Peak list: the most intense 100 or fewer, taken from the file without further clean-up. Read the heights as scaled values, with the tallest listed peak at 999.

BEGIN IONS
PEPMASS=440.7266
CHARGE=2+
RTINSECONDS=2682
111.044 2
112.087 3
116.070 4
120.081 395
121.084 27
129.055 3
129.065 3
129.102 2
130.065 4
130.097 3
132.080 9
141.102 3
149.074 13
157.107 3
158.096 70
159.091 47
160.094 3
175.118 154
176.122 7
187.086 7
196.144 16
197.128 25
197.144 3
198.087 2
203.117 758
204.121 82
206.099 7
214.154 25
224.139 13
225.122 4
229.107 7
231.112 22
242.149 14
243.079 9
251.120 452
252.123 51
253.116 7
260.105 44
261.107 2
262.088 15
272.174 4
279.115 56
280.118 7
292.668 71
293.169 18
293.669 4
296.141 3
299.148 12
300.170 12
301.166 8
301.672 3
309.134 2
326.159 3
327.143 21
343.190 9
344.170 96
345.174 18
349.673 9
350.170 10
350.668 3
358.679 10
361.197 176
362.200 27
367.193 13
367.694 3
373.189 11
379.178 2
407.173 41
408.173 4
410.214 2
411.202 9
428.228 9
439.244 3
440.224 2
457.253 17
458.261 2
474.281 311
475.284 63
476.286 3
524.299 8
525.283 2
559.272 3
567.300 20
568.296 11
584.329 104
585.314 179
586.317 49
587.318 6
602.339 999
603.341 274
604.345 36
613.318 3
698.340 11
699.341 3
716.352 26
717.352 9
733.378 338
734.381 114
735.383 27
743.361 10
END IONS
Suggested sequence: FMQIWR [high]
Formula: C42H61N11O8S
Monoisotopic mass: 879.4425 Da
Precursor mass error: -4.4 ppm
Bonds covered: 5 of 5
Source protein: Secretagogin (SCGN, O76038)
Position in protein: 110-115
Protein's organism: Homo sapiens
Neutral mass: 879.439 Da
Order not shown by the fragments: none
Peak assignments: Imm-R-NH3 (112.087) | Imm-F (120.081) | Imm-F+i (121.084) | y1-H2O (157.107) | Imm-W (159.091) | Imm-W+i (160.094) | y1 (175.118) | y1+i (176.122) | int(QI-CO) (214.154) | int(QI) (242.149) | a2 (251.120) | a2+i (252.123) | int(MQ) (260.105) | int(MQ)+i (261.107) | int(IW-CO) (272.174) | b2 (279.115) | b2+i (280.118) | int(IW) (300.170) | y4(2+) (301.672) | y2-NH3 (344.170) | y2-NH3+i (345.174) | y5-NH3(2+) (358.679) | y2 (361.197) | y2+i (362.200) | y5(2+) (367.193) | y5(2+)+i (367.694) | int(MQI) (373.189) | a3 (379.178) | b3 (407.173) | b3+i (408.173) | int(QIW) (428.228) | y3-NH3 (457.253) | y3-NH3+i (458.261) | y3 (474.281) | y3+i (475.284) | y3+2i (476.286) | int(MQIW) (559.272) | y4-H2O (584.329) | y4-NH3 (585.314) | y4-NH3+i (586.317) | y4-NH3+2i (587.318) | y4 (602.339) | y4+i (603.341) | y4+2i (604.345) | y5-NH3 (716.352) | y5-NH3+i (717.352) | y5 (733.378) | y5+i (734.381) | y5+2i (735.383)

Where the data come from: Sample from Homo sapiens. Peptides were fragmented with HCD.